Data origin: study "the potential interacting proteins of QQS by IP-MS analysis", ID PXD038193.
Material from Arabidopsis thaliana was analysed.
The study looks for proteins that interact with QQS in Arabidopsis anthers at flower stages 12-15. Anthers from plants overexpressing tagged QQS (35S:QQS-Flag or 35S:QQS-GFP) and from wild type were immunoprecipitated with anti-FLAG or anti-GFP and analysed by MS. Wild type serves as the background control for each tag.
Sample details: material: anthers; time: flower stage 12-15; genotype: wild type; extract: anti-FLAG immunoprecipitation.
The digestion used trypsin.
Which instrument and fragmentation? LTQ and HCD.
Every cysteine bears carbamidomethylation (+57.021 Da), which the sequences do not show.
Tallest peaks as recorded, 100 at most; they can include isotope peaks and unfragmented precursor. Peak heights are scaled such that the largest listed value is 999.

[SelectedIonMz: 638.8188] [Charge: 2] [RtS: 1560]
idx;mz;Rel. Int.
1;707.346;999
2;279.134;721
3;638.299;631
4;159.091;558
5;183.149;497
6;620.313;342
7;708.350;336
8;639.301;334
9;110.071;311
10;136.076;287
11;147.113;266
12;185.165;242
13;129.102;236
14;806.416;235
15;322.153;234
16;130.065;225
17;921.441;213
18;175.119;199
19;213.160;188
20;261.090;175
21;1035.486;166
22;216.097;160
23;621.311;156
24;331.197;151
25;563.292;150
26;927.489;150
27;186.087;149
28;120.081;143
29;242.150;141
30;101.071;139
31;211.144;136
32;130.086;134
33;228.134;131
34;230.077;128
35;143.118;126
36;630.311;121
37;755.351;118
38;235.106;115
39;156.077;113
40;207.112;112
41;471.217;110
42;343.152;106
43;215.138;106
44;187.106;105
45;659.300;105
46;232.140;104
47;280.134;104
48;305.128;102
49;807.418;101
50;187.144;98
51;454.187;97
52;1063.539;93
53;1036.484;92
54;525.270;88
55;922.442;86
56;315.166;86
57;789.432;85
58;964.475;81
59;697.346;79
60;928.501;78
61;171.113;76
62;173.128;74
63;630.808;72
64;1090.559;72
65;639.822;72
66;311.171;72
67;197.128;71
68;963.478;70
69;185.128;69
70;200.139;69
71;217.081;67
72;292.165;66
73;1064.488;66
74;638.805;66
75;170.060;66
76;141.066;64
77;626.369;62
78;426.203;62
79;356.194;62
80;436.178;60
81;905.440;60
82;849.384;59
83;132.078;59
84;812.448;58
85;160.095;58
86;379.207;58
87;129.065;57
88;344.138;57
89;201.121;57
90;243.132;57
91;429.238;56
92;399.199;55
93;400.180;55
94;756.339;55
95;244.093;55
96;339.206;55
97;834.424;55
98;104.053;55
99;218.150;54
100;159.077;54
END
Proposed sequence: AGLNDVSGPSFGR (secure, 99%)
Modified residues: none; Elemental formula: C54H85N17O19; Theoretical neutral mass: 1275.6208 Da; Intensity explained: 29%; Bonds covered: 10 of 12; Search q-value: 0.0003
Matched peaks: 175.119 y1, 232.140 y2, 379.207 y3, 563.292 y5, 620.313 y6, 707.346 y7, 806.416 y8, 921.441 y9, 1035.486 y10, 129.065 b2, 242.150 b3, 356.194 b4, 471.217 b5, 454.187 b5-NH3, 101.071 a2, 630.311 parent-NH3++, 400.180 int(GLND), 120.081 immonium F, 621.311 y6 13C, 630.808 parent-NH3++ 13C, 708.350 y7 13C, 807.418 y8 13C, 922.442 y9 13C, 1036.484 y10 13C